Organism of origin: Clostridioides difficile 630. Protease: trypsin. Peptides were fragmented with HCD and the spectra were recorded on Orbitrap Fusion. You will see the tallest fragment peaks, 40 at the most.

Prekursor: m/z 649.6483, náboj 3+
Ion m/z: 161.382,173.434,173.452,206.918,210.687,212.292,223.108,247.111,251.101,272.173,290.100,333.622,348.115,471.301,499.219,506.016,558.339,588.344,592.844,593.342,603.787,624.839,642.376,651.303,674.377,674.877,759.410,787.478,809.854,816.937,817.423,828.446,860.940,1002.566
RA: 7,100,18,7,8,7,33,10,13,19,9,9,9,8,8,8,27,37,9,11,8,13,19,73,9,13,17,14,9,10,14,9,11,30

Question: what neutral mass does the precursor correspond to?
1945.923 Da, from (m/z − 1.00728) × 3.

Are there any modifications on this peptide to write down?
Yes. Present: oxidation on M5 and oxidation on M7.

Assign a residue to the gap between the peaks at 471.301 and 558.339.
Delta = 87.038; match: serine (S) (residue mass 87.032).

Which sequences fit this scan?
YSDSM(ox)VM(ox)VNTTKSAKPR
How sure: confident
Alternatives: none

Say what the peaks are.
223.108 a2
251.101 b2
272.173 y2
290.100 int. SDS
348.115 b3-H2O
471.301 y4
558.339 y5
592.844 y11-CH4SO++
593.342 y11-CH4SO++ 13C
624.839 y11++
642.376 y12-CH4SO++
674.377 y12++
674.877 y12++ 13C
787.478 y7
1002.566 y9

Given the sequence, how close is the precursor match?
m/z (calc) = 649.6485; error = -0.3 ppm.

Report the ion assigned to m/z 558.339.
The annotation at m/z 558.339 is y5, which stands for the last 5 residues (SAKPR), charge 1+.

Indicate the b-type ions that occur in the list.
b2.

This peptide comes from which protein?
Polyribonucleotide nucleotidyltransferase (pnp, Q18BI4), residues 35 to 51.